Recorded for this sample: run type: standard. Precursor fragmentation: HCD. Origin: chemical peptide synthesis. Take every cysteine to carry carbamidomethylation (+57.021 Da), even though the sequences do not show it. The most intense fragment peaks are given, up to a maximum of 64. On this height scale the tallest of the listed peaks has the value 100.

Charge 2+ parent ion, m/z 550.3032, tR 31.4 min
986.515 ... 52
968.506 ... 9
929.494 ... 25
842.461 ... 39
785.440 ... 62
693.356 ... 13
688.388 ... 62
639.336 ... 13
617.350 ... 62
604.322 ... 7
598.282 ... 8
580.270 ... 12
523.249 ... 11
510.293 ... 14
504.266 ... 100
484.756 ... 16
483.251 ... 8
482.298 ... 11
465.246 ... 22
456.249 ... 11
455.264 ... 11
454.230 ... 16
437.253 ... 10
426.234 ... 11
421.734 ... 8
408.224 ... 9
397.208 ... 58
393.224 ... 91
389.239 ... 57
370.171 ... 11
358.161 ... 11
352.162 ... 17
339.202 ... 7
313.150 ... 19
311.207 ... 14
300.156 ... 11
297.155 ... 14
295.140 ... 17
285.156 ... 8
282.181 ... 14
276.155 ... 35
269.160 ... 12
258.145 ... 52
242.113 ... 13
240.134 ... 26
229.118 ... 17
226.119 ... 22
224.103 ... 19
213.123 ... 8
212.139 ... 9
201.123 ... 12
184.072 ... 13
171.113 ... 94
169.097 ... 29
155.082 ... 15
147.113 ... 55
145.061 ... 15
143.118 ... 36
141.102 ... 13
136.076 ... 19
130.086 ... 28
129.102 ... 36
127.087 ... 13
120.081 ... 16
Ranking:
  LGSGPAIDLEK (almost certain, 99%)
Modifications: none | Elemental formula: C48H82N12O17 | Intensity explained: 84% | Bond coverage: 10 of 10 | Order not shown by the fragments: none
Peaks accounted for: 504.266 y4, 171.113 b2, 393.224 y7(2+), 617.350 y5, 688.388 y6, 785.440 y7, 397.208 PAID internal, 389.239 y3, 147.113 y1, 258.145 b3, 986.515 y10, 842.461 y8, 129.102 y1-18, 143.118 a2, 276.155 y2, 169.097 PA internal, 130.086 y1-17, 240.134 b3-18, 929.494 y9, 226.119 GPA internal, 465.246 y9(2+), 313.150 SGPA internal, 224.103 SGP-18 internal, 229.118 ID internal, 484.756 y10-18(2+), 145.061 GS internal, 155.082 GP internal, 297.155 b4-18, 510.293 PAIDL internal, 282.181 PAI internal, 242.113 SGP internal, 141.102 PA-28 internal, 127.087 GP-28 internal, 693.356 b8-18, 639.336 PAIDLE internal, 201.123 ID-28 internal, 300.156 AID internal, 456.249 y9-18(2+), 358.161 DLE internal, 968.506 y10-18, 421.734 y8(2+), 339.202 GPAI internal